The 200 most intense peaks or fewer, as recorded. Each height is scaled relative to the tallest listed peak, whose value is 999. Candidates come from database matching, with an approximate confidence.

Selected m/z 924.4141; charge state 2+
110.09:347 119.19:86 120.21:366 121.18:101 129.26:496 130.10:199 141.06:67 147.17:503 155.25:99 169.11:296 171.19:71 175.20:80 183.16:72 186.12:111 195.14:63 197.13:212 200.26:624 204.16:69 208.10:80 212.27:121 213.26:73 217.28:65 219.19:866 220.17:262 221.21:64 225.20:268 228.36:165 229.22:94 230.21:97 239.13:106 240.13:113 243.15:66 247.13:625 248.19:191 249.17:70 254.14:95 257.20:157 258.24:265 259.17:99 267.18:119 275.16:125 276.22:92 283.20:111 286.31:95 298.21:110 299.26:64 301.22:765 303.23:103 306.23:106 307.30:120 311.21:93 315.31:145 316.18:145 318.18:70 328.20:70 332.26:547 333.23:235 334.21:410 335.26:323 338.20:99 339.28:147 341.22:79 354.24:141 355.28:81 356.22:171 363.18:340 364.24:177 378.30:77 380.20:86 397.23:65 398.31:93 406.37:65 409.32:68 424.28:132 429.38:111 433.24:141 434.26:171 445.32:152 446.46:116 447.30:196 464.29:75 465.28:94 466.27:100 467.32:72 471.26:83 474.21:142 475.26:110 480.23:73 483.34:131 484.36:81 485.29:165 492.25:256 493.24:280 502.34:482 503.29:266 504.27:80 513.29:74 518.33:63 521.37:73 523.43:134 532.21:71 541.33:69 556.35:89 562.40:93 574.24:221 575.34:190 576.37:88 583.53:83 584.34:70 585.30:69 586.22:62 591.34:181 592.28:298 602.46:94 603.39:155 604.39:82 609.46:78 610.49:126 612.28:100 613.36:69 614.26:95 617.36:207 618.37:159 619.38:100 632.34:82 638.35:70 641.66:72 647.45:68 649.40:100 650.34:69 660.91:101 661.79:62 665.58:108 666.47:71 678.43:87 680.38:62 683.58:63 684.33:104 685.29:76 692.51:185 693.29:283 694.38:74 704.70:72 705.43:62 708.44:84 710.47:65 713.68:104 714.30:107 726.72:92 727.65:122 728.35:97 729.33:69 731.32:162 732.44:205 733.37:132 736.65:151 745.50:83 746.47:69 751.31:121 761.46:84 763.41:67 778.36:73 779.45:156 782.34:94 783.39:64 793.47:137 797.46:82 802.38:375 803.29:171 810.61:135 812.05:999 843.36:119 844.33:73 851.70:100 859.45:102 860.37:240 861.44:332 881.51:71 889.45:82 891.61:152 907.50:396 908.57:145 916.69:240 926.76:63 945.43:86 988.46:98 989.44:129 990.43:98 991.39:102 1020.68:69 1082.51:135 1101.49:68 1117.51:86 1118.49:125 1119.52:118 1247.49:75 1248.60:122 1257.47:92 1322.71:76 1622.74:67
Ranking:
1. FVMSHEEENQDGLGQK, high, 99%
PTMs: none | Chemical formula: C77H118N22O29S | Calculated monoisotopic mass: 1846.8156 Da | Share of listed intensity explained: 22% | Bonds covered: 14 of 15 | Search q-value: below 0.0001 | Source protein: Uncharacterized protein (SPN3US_0070, G5DEG3) | Residues: 182-197 | Observed mass: 1846.814 Da | Residues whose order the peaks leave open: F1-V2
Peak labels: {"110.09": "imm H", "129.26": "y1-H2O", "147.17": "y1", "219.19": "a2", "247.13": "b2", "257.20": "y2-H2O", "275.16": "y2", "332.26": "y3", "378.30": "b3", "445.32": "y4", "447.30": "b4-H2O", "465.28": "b4", "502.34": "y5", "574.24": "a5", "602.46": "b5", "617.36": "y6", "692.51": "y12(2+)", "728.35": "y7-NH3", "731.32": "b6", "745.50": "y7", "859.45": "y8", "860.37": "b7", "988.46": "y9", "989.44": "b8", "990.43": "b8 13C", "1117.51": "y10"}

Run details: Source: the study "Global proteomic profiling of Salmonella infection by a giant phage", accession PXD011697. The analysed material came from Salmonella phage SPN3US. Sample details: material: cells; medium: M9CA medium with glucose. Enzyme used for proteolysis: trypsin. Data were collected on Orbitrap Fusion Lumos. Expect fragment mass errors of up to 0.5 m/z.